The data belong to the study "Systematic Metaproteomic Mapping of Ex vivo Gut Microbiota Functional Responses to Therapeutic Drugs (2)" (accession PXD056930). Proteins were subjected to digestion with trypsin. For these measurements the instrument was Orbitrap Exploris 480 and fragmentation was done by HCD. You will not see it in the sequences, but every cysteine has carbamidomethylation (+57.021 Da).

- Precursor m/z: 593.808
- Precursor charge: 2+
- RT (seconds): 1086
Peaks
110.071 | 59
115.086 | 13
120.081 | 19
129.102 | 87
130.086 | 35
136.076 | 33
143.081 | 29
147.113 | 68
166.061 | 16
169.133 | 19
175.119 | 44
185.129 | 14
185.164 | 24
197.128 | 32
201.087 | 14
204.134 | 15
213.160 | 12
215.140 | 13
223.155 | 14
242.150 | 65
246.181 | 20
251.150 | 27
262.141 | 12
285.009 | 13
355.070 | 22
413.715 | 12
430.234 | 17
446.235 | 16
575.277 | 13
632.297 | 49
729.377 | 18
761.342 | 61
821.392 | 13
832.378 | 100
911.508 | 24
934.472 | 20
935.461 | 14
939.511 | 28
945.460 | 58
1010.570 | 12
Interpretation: AAVLAEGEAAER (0.99)
Formula: C49H83N15O19 | Theoretical neutral mass: 1185.5990 Da | Backbone bonds with an ion: 8 of 11 | Measured neutral mass: 1185.601 Da
Matched peaks: {"832.378": "y8", "242.150": "b3", "761.342": "y7", "945.460": "y9", "632.297": "y6", "175.119": "y1", "143.081": "b2", "446.235": "y4", "575.277": "y5", "115.086": "a2"}